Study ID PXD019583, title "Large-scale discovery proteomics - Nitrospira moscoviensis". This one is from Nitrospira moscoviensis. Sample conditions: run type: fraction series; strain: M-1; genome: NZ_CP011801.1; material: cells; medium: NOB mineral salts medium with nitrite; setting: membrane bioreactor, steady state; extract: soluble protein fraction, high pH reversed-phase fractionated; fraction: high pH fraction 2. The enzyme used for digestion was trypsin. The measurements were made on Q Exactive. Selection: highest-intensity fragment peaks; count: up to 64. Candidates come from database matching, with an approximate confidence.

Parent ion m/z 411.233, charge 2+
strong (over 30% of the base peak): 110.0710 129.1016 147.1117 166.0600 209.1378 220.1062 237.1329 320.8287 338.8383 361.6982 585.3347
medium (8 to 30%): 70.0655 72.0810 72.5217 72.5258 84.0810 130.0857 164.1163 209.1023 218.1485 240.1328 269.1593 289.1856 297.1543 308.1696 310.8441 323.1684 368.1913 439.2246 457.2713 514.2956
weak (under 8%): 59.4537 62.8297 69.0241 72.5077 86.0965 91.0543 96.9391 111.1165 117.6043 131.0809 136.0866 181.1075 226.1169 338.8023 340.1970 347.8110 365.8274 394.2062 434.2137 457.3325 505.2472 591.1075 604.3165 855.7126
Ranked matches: {"VHAGPAAAK": "99%"}
PTMs: none
Molecular formula: C36H60N12O10
Theoretical neutral mass: 820.4555 Da
Backbone bonds with an ion: 7 of 8
Protein match: Uncharacterized protein (NITMOv2_4475, A0A0K2GIZ3)
Protein positions: 103-111
Protein's organism: Nitrospira moscoviensis
Precursor neutral mass: 820.451 Da
Residues the ladder does not order: P5-A6
Ions assigned:
y1 147.11
y2 218.15
y3 289.19
y5 457.27
y6 514.30
y7 585.33
y8 2+ 361.70
b2 237.13
b3 308.17
b7 604.32
y1-H2O 129.10
y1-NH3 130.09
a2 209.14
internal-HA-CO 181.11
internal-HA 209.10
internal-AGP 226.12
internal-PAA 240.13
internal-AGPA 297.15
imm. P 70.07
imm. V 72.08
imm. K-NH3 84.08
imm. H 110.07